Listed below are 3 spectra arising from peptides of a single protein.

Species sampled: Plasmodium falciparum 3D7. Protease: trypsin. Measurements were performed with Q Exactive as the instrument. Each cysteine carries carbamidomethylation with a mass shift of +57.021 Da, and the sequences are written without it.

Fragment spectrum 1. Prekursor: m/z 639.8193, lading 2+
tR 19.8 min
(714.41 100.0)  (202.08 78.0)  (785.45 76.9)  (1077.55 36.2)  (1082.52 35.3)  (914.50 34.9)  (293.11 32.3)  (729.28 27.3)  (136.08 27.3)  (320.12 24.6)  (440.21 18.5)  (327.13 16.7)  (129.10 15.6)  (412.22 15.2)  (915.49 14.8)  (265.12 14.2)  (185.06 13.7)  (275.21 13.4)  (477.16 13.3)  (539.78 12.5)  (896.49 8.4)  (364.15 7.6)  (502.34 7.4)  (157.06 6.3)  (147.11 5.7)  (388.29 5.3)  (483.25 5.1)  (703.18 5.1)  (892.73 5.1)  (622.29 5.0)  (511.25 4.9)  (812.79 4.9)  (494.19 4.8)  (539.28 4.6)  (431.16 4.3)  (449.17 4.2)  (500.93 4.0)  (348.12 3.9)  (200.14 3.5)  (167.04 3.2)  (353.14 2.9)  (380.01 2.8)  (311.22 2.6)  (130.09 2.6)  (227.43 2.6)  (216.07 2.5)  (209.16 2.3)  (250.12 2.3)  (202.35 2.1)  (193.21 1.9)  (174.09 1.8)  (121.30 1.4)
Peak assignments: 147.11 y1, 275.21 y2, 388.29 y3, 502.34 y4, 714.41 y6, 785.45 y7, 914.50 y8, 1077.55 y9, 539.28 y9++, 202.08 b2, 494.19 b4, 129.10 y1-H2O, 130.09 y1-NH3, 896.49 y8-H2O, 185.06 b2-NH3, 348.12 b3-NH3, 477.16 b4-NH3, 174.09 a2, 265.12 internal YE-CO, 293.11 internal YE, 327.13 internal PDN, 364.15 internal YEA, 440.21 internal PDNI, 136.08 imm(Y)
Ranking:
1. SNYEAPDNIKK - confident, 99%

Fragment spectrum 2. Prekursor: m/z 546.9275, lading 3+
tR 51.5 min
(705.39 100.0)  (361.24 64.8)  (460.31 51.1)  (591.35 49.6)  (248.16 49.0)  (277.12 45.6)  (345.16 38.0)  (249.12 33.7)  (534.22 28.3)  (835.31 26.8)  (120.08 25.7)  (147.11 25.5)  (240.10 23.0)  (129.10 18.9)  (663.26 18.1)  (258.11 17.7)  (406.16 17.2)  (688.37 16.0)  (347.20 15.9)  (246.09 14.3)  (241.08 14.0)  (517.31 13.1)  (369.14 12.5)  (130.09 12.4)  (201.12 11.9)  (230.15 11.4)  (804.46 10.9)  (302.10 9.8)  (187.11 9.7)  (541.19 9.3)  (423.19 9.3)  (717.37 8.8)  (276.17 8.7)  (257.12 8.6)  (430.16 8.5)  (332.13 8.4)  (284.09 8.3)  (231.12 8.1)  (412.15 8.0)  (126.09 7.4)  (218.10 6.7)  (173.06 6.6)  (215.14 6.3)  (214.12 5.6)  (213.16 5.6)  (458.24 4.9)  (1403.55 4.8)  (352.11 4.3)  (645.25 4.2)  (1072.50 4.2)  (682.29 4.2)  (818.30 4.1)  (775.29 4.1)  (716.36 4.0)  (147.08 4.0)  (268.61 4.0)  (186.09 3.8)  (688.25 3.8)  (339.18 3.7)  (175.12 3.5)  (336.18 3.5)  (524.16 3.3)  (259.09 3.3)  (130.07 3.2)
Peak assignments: 147.11 y1, 248.16 y2, 361.24 y3, 460.31 y4, 591.35 y5, 705.39 y6, 804.46 y7, 277.12 b2, 406.16 b3, 534.22 b4, 663.26 b5, 835.31 b7, 129.10 y1-H2O, 130.09 y1-NH3, 230.15 y2-H2O, 688.37 y6-NH3, 645.25 b5-H2O, 249.12 a2, 173.06 internal GD, 213.16 internal VL, 214.12 internal VN, 215.14 internal LT, 218.10 internal NM-CO, 231.12 internal MV, 240.10 internal EQ-H2O, 241.08 internal EE-H2O, 246.09 internal NM, 258.11 internal EQ, 259.09 internal EE, 284.09 internal EGD-H2O, 302.10 internal EGD, 345.16 internal VNM, 430.16 internal QEGD, 458.24 internal NMVL
Ranking:
1. FEEQEGDVNMVLTK - confident, 99%

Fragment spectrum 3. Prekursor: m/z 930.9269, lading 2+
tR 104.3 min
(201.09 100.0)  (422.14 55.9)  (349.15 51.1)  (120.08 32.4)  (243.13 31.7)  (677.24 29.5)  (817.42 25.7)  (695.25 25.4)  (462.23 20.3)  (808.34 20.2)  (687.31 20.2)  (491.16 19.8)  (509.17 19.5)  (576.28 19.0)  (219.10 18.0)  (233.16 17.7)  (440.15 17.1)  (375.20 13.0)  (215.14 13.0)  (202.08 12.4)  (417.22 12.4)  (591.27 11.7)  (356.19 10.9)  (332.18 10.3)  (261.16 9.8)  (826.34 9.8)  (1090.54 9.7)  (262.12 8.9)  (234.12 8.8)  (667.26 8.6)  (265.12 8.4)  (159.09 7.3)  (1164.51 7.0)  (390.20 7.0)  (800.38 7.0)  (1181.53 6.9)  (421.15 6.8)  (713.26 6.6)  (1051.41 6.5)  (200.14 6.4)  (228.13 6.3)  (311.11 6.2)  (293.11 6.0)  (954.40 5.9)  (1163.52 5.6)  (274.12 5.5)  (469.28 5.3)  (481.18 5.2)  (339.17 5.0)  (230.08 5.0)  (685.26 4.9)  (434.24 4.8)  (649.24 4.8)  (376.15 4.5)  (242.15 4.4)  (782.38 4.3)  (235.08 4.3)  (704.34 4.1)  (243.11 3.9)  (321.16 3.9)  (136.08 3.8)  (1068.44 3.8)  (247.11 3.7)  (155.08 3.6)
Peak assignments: 219.10 y2, 332.18 y3, 293.11 b2, 440.15 b3, 713.26 b5, 826.34 b6, 954.40 b7, 1068.44 b8, 1181.53 b9, 201.09 y2-H2O, 376.15 b3-CH4SO, 422.14 b3-H2O, 509.17 b4-H2O, 695.25 b5-H2O, 808.34 b6-H2O, 1051.41 b8-NH3, 1163.52 b9-H2O, 1164.51 b9-NH3, 265.12 a2, 685.26 a5, 200.14 internal NI-CO, 202.08 internal SN, 215.14 internal IE-CO, 228.13 internal NI, 233.16 internal FI-CO, 234.12 internal NF-CO, 235.08 internal M[+15.9949]S, 242.15 internal LQ, 243.11 internal QN, 243.13 internal IE, 261.16 internal FI, 262.12 internal NF, 274.12 internal SW, 311.11 internal YM[+15.9949], 349.15 internal SNF, 356.19 internal LQN, 375.20 internal NFI, 390.20 internal FIE, 421.15 internal M[+15.9949]SW, 462.23 internal ISNF, 469.28 internal LQNI, 136.08 imm(Y), 159.09 imm(W)
Ranking:
1. EYM[+15.9949]SWLQNISNFIEA - confident, 99%

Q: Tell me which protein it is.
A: Mitochondrial acidic protein MAM33, putative (PF3D7_1434800, Q8ILB6).

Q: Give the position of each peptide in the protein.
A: SNYEAPDNIKK (82-92), FEEQEGDVNMVLTK (101-114), EYMSWLQNISNFIEA (238-252).

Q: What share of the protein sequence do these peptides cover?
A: In residues: 40 of 252, or 16%.